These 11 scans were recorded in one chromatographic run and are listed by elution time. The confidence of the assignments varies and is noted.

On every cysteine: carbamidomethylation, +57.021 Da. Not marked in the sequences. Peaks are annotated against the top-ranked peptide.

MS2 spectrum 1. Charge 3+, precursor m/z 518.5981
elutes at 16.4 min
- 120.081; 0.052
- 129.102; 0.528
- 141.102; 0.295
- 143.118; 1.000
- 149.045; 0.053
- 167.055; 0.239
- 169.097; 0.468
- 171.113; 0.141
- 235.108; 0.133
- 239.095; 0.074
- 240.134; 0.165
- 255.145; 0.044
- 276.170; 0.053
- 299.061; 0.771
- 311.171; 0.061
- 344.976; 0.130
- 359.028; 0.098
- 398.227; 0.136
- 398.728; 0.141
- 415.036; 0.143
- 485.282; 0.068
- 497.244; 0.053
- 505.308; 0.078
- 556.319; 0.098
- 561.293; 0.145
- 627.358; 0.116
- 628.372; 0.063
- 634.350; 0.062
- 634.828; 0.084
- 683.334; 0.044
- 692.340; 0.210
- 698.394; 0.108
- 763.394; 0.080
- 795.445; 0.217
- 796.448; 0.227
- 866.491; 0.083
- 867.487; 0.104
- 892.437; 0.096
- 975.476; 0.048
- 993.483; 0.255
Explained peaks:
* 505.308 = y4
* 634.350 = y5 +E
* 763.394 = y6 +E
* 892.437 = y7 +E
* 993.483 = y8 +T
* 497.244 = y8++
* 634.828 = y10++ +FK
* 692.340 = y11++ +D
* 171.113 = b2 +GI
* 129.102 = y1-H2O
* 975.476 = y8-H2O
* 683.334 = y11-H2O++
* 143.118 = a2
* 120.081 = imm. F
Call: GIDFKTEEETTRK
Probability: 99%

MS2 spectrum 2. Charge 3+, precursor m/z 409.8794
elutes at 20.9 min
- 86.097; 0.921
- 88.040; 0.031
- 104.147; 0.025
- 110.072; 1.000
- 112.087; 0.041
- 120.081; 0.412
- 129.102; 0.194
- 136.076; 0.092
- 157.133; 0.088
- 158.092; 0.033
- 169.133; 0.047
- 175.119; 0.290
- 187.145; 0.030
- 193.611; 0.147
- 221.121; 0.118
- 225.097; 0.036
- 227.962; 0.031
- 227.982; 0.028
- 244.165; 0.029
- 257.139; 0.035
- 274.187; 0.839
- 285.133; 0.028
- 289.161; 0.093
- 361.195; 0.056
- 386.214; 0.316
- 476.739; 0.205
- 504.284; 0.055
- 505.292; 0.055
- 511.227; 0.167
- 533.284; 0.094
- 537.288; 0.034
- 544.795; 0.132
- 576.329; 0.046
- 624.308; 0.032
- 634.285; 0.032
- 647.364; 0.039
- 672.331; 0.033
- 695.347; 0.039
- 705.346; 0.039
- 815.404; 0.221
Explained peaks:
* 175.119 = y1 +R
* 289.161 = y3 +GG
* 386.214 = y4 +P
* 193.611 = y4++
* 533.284 = y5 +F
* 225.097 = b2 +SH
* 511.227 = b5 +TGQ
* 624.308 = b6 +I
* 695.347 = b7 +A
* 158.092 = y1-NH3
* 86.097 = imm. L/I
* 110.072 = imm. H
* 112.087 = imm. R-NH3
* 120.081 = imm. F
Call: SHTGQIAFPGGR
Probability: 99%

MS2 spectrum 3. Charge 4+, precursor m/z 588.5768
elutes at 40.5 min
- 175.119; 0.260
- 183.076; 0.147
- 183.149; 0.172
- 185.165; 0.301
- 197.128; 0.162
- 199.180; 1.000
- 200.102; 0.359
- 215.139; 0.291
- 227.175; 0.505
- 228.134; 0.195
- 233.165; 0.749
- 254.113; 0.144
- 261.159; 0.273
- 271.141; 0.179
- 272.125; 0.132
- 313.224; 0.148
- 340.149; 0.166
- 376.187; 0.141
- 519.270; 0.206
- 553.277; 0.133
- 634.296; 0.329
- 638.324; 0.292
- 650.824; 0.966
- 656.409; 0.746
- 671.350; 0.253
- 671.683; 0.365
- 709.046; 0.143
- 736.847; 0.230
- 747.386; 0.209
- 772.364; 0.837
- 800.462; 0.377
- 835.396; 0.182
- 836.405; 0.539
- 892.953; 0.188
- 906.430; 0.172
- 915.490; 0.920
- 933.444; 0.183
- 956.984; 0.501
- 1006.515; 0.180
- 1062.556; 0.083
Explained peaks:
* 175.119 = y1 +R
* 553.277 = y4 +YNT
* 650.824 = y12++
* 736.847 = y14++ +GD
* 772.364 = y15++ +A
* 836.405 = y16++ +K
* 892.953 = y17++ +L
* 956.984 = y19++ +GA
* 638.324 = y19+++
* 1006.515 = y20++ +V
* 671.350 = y20+++
* 709.046 = y21+++ +I
* 227.175 = b2 +LL
* 199.180 = a2
* 228.134 = int(VGA)
* 313.224 = int(ALK)
* 671.683 = y20+++ isotope
Call: LLIVGALKAGDSRGAYAAAYNTR
Probability: 90%

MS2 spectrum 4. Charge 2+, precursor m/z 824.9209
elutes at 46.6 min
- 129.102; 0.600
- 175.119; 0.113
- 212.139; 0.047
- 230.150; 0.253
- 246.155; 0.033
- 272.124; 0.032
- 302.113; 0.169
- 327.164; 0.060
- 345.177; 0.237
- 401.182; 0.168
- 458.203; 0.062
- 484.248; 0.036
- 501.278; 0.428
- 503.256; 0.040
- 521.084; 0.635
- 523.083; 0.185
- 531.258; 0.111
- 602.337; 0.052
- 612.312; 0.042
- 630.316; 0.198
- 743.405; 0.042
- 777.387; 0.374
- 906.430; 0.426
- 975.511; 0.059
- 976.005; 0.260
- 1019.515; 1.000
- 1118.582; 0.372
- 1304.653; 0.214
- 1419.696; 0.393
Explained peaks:
* 175.119 = y1 +R
* 246.155 = y2 +A
* 501.278 = y5 +PAS
* 777.387 = y7 +FE
* 906.430 = y8 +E
* 1118.582 = y10 +VL
* 1304.653 = y11 +W
* 1419.696 = y12 +D
* 230.150 = b2 +TK
* 345.177 = b3 +D
* 531.258 = b4 +W
* 630.316 = b5 +V
* 743.405 = b6 +L
* 1019.515 = b8 +EF
* 484.248 = y5-NH3
* 212.139 = b2-H2O
* 327.164 = b3-H2O
* 612.312 = b5-H2O
* 302.113 = int(DW)
* 401.182 = int(DWV)
Call: TKDWVLEFEPASAR
Probability: 99%

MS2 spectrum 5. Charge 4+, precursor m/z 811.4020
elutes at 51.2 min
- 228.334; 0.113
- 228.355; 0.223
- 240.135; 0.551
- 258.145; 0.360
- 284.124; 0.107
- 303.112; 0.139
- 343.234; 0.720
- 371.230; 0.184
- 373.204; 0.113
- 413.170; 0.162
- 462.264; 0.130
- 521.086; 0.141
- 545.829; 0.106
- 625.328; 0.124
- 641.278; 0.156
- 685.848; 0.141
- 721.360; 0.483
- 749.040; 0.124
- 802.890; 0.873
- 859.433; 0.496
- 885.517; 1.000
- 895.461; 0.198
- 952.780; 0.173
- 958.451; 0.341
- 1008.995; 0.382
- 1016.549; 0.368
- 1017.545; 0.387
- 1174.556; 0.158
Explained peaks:
* 373.204 = y6++
* 685.848 = y11++
* 721.360 = y12++ +A
* 802.890 = y13++ +Y
* 859.433 = y14++ +L
* 1008.995 = y18++
* 258.145 = b3 +LSG
* 371.230 = b4 +I
* 240.135 = b3-H2O
* 343.234 = a4
* 284.124 = int(PEG)
* 641.278 = int(PEGELD)
Call: LSGIPEGELDSQGGNALYAYIHPDDREAVR
Probability: 90%

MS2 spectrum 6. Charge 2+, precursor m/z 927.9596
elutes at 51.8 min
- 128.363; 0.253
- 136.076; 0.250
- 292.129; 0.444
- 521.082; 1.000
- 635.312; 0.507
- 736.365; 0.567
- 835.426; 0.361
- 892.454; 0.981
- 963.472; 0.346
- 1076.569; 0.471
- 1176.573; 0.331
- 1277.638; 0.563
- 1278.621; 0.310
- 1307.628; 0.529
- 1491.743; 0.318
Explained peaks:
* 635.312 = y5
* 736.365 = y6 +T
* 835.426 = y7 +V
* 892.454 = y8 +G
* 1076.569 = y10 +AL
* 1307.628 = y12 +AC
* 963.472 = b9
* 292.129 = int(GYA)
* 136.076 = imm. Y
Call: VLDGYACALGVTPSFER
Probability: 90%

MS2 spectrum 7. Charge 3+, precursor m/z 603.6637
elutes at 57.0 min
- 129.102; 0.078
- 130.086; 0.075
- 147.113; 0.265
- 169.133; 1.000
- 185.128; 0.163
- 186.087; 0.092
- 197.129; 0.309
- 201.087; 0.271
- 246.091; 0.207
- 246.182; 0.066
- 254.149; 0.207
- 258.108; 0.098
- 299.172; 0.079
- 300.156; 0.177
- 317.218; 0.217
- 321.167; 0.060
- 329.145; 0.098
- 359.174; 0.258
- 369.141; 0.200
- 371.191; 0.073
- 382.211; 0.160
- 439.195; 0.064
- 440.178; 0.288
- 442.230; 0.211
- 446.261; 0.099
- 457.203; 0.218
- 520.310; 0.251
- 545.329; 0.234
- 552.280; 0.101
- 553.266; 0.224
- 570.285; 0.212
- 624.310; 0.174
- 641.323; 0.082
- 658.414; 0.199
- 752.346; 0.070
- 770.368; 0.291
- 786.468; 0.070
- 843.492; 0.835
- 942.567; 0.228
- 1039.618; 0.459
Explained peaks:
* 147.113 = y1 +K
* 246.182 = y2 +V
* 317.218 = y3 +A
* 446.261 = y4 +E
* 545.329 = y5 +V
* 658.414 = y6 +I
* 786.468 = y7 +Q
* 843.492 = y8 +G
* 942.567 = y9 +V
* 1039.618 = y10 +P
* 520.310 = y10++
* 457.203 = b5
* 570.285 = b6 +L
* 641.323 = b7 +A
* 770.368 = b8 +E
* 129.102 = y1-H2O
* 130.086 = y1-NH3
* 369.141 = b4-NH3
* 439.195 = b5-H2O
* 440.178 = b5-NH3
* 552.280 = b6-H2O
* 553.266 = b6-NH3
* 752.346 = b8-H2O
* 169.133 = int(PV-CO)
* 185.128 = int(AL)
* 186.087 = int(GQ)
* 197.129 = int(PV)
* 201.087 = int(AE)
* 254.149 = int(PVG)
* 258.108 = int(AAD)
* 299.172 = int(GQI)
* 300.156 = int(DAL)
* 329.145 = int(AADA)
* 371.191 = int(ADAL)
* 382.211 = int(PVGQ)
Call: QAADALAEPVGQIVEAVK
Probability: 99%

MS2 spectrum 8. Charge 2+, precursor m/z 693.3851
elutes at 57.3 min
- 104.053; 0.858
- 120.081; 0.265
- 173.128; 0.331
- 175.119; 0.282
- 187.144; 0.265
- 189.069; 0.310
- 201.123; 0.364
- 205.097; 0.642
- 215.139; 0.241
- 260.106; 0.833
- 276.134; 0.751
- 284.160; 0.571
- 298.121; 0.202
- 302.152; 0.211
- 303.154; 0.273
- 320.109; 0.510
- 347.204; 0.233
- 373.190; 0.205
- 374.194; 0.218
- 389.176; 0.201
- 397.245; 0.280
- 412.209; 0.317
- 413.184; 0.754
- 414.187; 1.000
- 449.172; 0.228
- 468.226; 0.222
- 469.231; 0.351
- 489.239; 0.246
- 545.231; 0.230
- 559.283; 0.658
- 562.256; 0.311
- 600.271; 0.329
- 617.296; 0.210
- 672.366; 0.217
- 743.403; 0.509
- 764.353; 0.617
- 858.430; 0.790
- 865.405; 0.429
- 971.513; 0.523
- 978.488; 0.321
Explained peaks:
* 175.119 = y1 +R
* 347.204 = y3 +TA
* 559.283 = y5 +PD
* 672.366 = y6 +L
* 743.403 = y7 +A
* 858.430 = y8 +D
* 971.513 = y9 +L
* 201.123 = b2 +SL
* 284.160 = b3-H2O
* 397.245 = b4-H2O
* 173.128 = a2
Call: SLTLLDALPDTAR
Probability: 99%
Likely also present: FGAMLTPDDYVR, charge 2, m/z 692.83; its peaks: b2 205.097, b3 276.134, y6 764.353, y7 865.405, y8 978.488

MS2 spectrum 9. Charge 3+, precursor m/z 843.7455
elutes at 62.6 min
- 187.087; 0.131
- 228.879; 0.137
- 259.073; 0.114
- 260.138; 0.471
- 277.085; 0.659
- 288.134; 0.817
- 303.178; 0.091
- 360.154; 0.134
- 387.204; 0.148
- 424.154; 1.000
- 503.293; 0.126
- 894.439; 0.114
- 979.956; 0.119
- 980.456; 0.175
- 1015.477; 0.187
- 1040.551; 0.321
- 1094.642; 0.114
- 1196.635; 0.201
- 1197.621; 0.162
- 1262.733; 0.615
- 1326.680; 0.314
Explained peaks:
* 303.178 = y3 +AGR
* 503.293 = y5 +SI
* 1040.551 = y10
* 1196.635 = y12 +GV
* 979.956 = y19++
* 1015.477 = y20++ +A
* 288.134 = b2 +TW
* 387.204 = b3 +V
* 260.138 = a2
* 980.456 = y19++ isotope
Call: TWVIAGDGCLMEGVSHEAISIAGR
Probability: 90%

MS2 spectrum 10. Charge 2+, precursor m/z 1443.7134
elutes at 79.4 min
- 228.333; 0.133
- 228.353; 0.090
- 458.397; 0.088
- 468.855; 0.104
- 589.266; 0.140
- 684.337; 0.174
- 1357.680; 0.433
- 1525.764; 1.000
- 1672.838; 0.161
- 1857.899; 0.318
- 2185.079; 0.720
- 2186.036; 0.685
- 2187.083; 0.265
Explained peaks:
* 1357.680 = y12
* 1525.764 = y14 +PA
* 1672.838 = y15 +F
* 1857.899 = y17 +AN
* 2185.079 = y20 +PMV
* 589.266 = b6
* 684.337 = b7-H2O
Call: GMDTLALPMVANFPAPPTEEASTAIWR
Probability: 60%

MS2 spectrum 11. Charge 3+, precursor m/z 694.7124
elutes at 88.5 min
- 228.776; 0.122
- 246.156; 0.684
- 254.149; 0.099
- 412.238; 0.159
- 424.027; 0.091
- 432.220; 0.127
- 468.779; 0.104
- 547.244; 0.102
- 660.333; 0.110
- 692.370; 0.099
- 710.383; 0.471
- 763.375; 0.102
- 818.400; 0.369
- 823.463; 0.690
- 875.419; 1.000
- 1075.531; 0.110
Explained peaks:
* 246.156 = y2 +AR
* 432.220 = y4 +AD
* 547.244 = y5 +D
* 660.333 = y6 +L
* 818.400 = y8 +GT
* 875.419 = y9 +G
* 1075.531 = y11 +SL
* 710.383 = b8
* 823.463 = b9 +L
* 692.370 = b8-H2O
Call: SPAQAAALLLASLGGTLDADAR
Probability: 90%

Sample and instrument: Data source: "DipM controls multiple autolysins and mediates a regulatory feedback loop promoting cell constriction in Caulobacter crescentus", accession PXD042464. The biological source of the sample is Caulobacter vibrioides. Recorded for this sample: strain: NA1000 derivative; material: cells; extract: anti-FLAG co-immunoprecipitation after formaldehyde crosslinking. enzyme=trypsin. Spectra were recorded on Q Exactive Plus using HCD fragmentation.